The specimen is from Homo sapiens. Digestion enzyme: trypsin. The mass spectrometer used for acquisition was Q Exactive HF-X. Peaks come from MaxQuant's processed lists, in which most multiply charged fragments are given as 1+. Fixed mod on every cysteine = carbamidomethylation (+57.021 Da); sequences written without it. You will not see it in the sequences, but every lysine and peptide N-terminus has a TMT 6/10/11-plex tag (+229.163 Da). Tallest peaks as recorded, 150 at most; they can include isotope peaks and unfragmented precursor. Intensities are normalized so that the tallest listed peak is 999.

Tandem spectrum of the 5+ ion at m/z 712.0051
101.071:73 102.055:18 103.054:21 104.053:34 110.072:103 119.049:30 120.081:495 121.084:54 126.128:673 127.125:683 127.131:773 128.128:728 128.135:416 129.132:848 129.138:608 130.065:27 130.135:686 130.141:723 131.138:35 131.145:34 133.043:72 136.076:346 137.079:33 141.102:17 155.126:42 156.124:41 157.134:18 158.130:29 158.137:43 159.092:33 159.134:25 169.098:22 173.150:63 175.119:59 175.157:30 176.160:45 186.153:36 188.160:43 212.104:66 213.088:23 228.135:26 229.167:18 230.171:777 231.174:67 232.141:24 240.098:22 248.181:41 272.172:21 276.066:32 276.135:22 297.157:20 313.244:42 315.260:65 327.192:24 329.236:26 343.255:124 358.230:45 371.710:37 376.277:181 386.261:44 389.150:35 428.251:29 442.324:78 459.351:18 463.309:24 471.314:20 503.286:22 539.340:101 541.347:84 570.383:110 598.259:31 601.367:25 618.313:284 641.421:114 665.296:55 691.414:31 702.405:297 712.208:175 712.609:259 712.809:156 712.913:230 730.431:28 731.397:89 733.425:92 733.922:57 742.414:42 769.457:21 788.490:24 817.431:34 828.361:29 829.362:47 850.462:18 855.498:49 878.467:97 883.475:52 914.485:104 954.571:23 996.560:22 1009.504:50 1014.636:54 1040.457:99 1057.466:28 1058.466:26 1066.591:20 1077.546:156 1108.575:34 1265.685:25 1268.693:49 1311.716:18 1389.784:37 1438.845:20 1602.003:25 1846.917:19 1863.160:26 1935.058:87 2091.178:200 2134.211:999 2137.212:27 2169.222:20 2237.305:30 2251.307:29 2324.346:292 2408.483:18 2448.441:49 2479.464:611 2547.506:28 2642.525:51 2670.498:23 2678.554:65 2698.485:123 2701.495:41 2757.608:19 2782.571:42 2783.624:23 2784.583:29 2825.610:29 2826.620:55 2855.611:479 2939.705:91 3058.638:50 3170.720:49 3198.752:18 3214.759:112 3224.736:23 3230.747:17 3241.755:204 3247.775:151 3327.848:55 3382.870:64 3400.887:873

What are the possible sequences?
LCDLFMVKPSKKDYPDYYK (secure)

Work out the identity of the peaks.
104.053 [imm M], 120.081 [imm F], 121.084 [imm F iso1], 126.128 [tag reporter], 127.125 [tag reporter], 127.131 [tag reporter], 128.128 [tag reporter], 128.135 [tag reporter], 129.132 [tag reporter], 129.138 [tag reporter], 130.135 [tag reporter], 130.141 [tag reporter], 131.138 [tag reporter], 131.145 [tag reporter], 133.043 [imm C(cam)], 136.076 [imm Y], 137.079 [imm Y iso1], 230.171 [whole tag], 231.174 [whole tag iso1], 315.260 [a1], 343.255 [b1], 376.277 [y1], 389.150 [internal CDL], 503.286 [b2], 539.340 [y2], 618.313 [b3], 641.421 [internal VKPS], 702.405 [y3], 731.397 [b4], 733.425 [b8²⁺], 733.922 [b8²⁺ iso1], 817.431 [y4], 878.467 [b5], 914.485 [y5], 1009.504 [b6], 1014.636 [internal PSKKD], 1077.546 [y6], 1108.575 [b7], 2091.178 [y11], 2448.441 [y12], 2479.464 [b13], 2547.506 [y13], 2642.525 [b14], 2678.554 [y14], 2825.610 [y15], 2826.620 [y15 iso1]